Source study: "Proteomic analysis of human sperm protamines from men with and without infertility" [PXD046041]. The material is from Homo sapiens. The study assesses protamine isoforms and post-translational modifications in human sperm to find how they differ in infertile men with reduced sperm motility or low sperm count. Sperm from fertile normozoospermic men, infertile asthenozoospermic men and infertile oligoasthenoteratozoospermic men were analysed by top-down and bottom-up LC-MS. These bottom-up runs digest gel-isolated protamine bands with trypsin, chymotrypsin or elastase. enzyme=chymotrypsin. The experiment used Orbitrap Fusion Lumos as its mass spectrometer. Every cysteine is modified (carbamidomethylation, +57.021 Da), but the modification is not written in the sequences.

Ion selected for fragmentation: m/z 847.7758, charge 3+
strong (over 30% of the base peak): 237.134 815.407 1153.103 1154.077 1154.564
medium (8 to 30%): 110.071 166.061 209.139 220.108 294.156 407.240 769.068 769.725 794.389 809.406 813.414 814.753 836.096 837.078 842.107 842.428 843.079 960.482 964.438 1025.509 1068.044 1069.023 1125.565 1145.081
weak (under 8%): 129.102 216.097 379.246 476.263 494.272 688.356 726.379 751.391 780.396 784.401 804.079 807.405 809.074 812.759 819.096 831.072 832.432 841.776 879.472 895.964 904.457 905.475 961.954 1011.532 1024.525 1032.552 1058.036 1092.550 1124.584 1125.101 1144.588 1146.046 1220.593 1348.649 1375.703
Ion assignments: 904.457 y9, 1032.552 y10 +K, 1375.703 y14, 688.356 y14++, 895.964 y18++, 960.482 y19++ +E, 1024.525 y20++ +K, 1068.044 y21++ +S, 1124.584 y22++ +L, 1153.103 y23++ +G, 769.068 y23+++, 814.753 y24+++ +H, 237.134 b2 +VH, 294.156 b3 +G, 407.240 b4 +L, 494.272 b5 +S, 879.472 b8 +KEQ, 216.097 y2-H2O, 1144.588 y23-NH3++, 476.263 b5-H2O, 209.139 a2, 379.246 a4, 841.776 prec-H2O+++, 842.107 prec-NH3+++, 110.071 H immonium, 1145.081 y23-NH3++ M+1
Proposed peptide: VHGLSKEQTSVSGAQKGRKQGGSQS
Est. probability: 0.90
Other candidates: none
PTMs: none
Elemental formula: C103H177N37O38
Precursor mass error: +0.0 ppm
Backbone bonds with an ion: 11 of 24
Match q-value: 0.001
Precursor neutral mass: 2540.306 Da
Termini: one end was not made by the enzyme
Order not fixed by the main ion series: T9-V11, S12-Q15, G17-S25